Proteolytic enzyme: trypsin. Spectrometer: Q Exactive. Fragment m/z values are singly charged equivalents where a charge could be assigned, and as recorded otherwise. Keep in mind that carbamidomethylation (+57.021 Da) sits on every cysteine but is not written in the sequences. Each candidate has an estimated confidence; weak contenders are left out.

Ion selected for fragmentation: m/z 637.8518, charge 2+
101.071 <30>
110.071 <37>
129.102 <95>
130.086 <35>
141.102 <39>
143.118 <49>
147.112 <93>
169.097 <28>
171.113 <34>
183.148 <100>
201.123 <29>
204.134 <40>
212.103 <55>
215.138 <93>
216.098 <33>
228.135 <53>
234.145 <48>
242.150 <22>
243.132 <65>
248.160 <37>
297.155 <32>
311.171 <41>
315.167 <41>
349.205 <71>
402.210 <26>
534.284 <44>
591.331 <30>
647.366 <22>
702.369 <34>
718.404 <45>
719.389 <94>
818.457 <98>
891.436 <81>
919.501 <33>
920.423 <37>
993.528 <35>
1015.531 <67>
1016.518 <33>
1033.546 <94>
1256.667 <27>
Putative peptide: AGINTVQELTTK (very strong, 99%)
Mods: none
Formula: C54H95N15O20
Calculated mass: 1273.6878 Da
Share of listed intensity explained: 47%
Backbone bonds with an ion: 8 of 11
Residues the ladder does not order: A1-I3, E8-L9
Labelled peaks: 147.112 y1 | 248.160 y2 | 349.205 y3 | 591.331 y5 | 719.389 y6 | 818.457 y7 | 919.501 y8 | 1033.546 y9 | 242.150 b3 | 129.102 y1-H2O | 130.086 y1-NH3 | 702.369 y6-NH3 | 1015.531 y9-H2O | 1016.518 y9-NH3 | 101.071 a2 | 297.155 internal-NTV-H2O | 315.167 internal-NTV